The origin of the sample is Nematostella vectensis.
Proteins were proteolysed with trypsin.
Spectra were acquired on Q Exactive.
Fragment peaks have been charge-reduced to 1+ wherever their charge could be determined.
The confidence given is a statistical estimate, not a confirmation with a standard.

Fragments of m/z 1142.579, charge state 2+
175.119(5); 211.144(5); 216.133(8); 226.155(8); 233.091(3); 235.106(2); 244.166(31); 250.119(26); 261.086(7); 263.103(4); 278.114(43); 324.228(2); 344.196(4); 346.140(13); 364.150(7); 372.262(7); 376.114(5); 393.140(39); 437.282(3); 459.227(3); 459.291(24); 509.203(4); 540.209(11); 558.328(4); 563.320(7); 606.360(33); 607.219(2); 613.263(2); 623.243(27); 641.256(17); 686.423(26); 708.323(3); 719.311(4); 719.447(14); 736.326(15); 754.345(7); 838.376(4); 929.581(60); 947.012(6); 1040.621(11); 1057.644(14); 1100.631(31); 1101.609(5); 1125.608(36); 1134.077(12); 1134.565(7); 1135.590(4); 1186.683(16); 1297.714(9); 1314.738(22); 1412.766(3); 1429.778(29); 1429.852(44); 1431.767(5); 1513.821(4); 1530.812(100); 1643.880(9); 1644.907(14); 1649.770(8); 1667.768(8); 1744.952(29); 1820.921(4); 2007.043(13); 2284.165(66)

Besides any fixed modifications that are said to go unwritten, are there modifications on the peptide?
No, none to report.

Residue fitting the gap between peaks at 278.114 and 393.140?
Gap of 115.026 observed, consistent with residue mass 115.027 for aspartate (D).

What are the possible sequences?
{"NYDFTITDQEQPLLFSKPK": "99%"}

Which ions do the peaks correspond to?
* 244.166 = y2
* 372.262 = y3
* 459.291 = y4
* 606.360 = y5
* 719.447 = y6
* 929.581 = y8
* 1057.644 = y9
* 1186.683 = y10
* 1314.738 = y11
* 1429.778 = y12
* 1530.812 = y13
* 1643.880 = y14
* 1744.952 = y15
* 2007.043 = y17
* 278.114 = b2
* 393.140 = b3
* 540.209 = b4
* 641.256 = b5
* 754.345 = b6
* 226.155 = y2-H2O
* 1040.621 = y9-NH3
* 1297.714 = y11-NH3
* 261.086 = b2-NH3
* 376.114 = b3-NH3
* 623.243 = b5-H2O
* 736.326 = b6-H2O
* 250.119 = a2
* 613.263 = a5
* 1134.077 = precursor-NH3 2+
* 211.144 = int. PL
* 216.133 = int. SK
* 235.106 = int. FS
* 263.103 = int. DF
* 324.228 = int. PLL
* 346.140 = int. DFT-H2O
* 364.150 = int. DFT
* 558.328 = int. PLLFS
* 686.423 = int. PLLFSK